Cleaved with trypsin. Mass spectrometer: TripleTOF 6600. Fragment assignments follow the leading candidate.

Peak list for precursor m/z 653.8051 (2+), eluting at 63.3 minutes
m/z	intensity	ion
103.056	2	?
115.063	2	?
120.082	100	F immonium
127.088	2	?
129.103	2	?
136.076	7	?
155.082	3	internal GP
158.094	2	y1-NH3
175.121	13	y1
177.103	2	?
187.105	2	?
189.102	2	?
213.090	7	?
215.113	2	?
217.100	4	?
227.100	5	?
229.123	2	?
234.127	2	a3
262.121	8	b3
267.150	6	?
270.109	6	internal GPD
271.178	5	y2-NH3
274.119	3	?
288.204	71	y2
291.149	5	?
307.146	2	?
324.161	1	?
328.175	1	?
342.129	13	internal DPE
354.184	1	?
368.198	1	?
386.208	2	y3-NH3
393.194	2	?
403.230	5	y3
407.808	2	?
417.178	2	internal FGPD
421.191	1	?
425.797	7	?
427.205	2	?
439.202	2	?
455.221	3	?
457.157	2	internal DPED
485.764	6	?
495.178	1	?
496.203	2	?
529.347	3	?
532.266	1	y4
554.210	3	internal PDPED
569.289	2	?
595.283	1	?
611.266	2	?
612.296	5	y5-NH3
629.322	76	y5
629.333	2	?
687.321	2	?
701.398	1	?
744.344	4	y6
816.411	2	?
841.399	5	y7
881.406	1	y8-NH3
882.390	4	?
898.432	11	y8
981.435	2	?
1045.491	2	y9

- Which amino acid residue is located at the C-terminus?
  R, that is, arginine.

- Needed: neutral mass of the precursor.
  (m/z − 1.00728) × 2 = 1305.596 Da.

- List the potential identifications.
  GGFFGPDPEDIR
ID confidence: 99%
Next best: nothing close